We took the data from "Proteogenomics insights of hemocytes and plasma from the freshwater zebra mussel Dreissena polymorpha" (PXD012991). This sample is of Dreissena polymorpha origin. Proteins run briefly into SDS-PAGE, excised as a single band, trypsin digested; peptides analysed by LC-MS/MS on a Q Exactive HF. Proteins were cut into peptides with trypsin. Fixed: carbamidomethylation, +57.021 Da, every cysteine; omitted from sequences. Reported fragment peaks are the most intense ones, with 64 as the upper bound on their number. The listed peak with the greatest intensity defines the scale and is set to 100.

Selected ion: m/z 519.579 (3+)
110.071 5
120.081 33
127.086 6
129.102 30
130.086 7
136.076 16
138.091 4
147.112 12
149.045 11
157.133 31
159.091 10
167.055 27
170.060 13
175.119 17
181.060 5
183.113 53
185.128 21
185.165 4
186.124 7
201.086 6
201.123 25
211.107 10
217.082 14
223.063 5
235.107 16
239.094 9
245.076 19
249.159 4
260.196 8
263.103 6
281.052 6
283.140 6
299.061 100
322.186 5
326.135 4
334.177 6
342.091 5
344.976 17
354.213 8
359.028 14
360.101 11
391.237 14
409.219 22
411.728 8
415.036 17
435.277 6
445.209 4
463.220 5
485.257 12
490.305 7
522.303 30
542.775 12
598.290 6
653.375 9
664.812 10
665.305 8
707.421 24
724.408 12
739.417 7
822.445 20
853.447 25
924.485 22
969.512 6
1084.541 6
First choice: EVDEDFDGKISFR (confidence 0.99)
Modifications: none; Molecular formula: C68H101N17O25; Calculated monoisotopic mass: 1555.7155 Da; Matched intensity: 30%; Cleavages seen: 9 of 12; Species: Dreissena polymorpha; Neutral mass: 1555.715 Da; Order not fixed by the main ion series: E1-V2, D3-E4, G8-K9
Peak identities:
110.071 5 unassigned
120.081 33 imm F
127.086 6 unassigned
129.102 30 unassigned
130.086 7 unassigned
136.076 16 unassigned
138.091 4 unassigned
147.112 12 unassigned
149.045 11 unassigned
157.133 31 unassigned
159.091 10 unassigned
167.055 27 unassigned
170.060 13 unassigned
175.119 17 y1
181.060 5 unassigned
183.113 53 unassigned
185.128 21 unassigned
185.165 4 unassigned
186.124 7 unassigned
201.086 6 unassigned
201.123 25 a2
211.107 10 b2-H2O
217.082 14 unassigned
223.063 5 unassigned
235.107 16 unassigned
239.094 9 unassigned
245.076 19 unassigned
249.159 4 unassigned
260.196 8 unassigned
263.103 6 unassigned
281.052 6 unassigned
283.140 6 unassigned
299.061 100 unassigned
322.186 5 y2
326.135 4 b3-H2O
334.177 6 unassigned
342.091 5 int. DED-H2O
344.976 17 unassigned
354.213 8 y6 2+
359.028 14 unassigned
360.101 11 int. DED
391.237 14 unassigned
409.219 22 y3
411.728 8 y7 2+
415.036 17 unassigned
435.277 6 unassigned
445.209 4 unassigned
463.220 5 unassigned
485.257 12 y8 2+
490.305 7 unassigned
522.303 30 y4
542.775 12 y9 2+
598.290 6 y10-H2O 2+
653.375 9 unassigned
664.812 10 y11 2+
665.305 8 unassigned
707.421 24 y6
724.408 12 unassigned
739.417 7 unassigned
822.445 20 y7
853.447 25 unassigned
924.485 22 unassigned
969.512 6 y8
1084.541 6 y9